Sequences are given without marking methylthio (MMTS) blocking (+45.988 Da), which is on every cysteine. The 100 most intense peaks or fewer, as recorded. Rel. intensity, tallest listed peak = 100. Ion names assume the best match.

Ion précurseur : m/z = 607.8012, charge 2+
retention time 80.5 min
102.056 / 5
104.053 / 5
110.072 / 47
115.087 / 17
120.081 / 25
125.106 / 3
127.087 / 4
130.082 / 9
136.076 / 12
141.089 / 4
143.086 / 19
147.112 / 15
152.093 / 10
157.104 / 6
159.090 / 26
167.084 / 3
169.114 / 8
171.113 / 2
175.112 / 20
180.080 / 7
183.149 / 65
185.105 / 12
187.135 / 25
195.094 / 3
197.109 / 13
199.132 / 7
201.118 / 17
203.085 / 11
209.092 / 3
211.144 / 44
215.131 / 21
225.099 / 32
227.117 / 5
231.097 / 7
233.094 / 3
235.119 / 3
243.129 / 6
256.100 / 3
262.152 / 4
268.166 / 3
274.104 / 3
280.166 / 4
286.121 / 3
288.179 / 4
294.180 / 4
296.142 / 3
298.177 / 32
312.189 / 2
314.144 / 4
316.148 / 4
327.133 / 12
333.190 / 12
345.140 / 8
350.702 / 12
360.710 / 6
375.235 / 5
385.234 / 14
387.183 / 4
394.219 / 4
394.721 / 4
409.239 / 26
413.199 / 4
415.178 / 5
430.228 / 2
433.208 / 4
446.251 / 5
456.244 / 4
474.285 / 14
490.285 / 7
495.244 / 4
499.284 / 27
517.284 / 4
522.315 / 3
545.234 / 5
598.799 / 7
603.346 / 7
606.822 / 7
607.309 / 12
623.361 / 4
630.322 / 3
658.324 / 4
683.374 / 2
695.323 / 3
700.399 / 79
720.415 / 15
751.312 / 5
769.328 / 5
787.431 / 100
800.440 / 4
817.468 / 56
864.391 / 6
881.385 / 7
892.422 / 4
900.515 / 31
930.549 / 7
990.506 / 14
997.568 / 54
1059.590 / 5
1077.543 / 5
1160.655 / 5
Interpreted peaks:
147.112,y1 +K
333.190,y2 +W
990.506,y8
1077.543,y9 +S
225.099,b2 +HS
769.328,b7
751.312,b7-H2O
864.391,b8-H2O
598.799,p-H2O^2
110.072,imm H
120.081,imm F
159.090,imm W
Rank 1: HSPNDFALWK
ID confidence: 0.98
Also possible: none close
PTMs: none
Molecular formula: C57H79N15O15
Bonds covered: 5 of 9
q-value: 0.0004
Stretches of unproven order: P3-A7
Looks chimeric with: LTPLSPEVISR (2+), giving y2 262.152, b3 312.189, y3 375.235, y5 603.346, y6 700.399, y7 787.431, y8 900.515, y9 997.568

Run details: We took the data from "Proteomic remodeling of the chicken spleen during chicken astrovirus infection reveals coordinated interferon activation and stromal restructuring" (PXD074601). The material is from Gallus gallus. Sample conditions: strain: specific-pathogen-free White Leghorn; material: spleen; time: 4 days post-infection. The proteins had been digested by trypsin. Recorded on Q Exactive.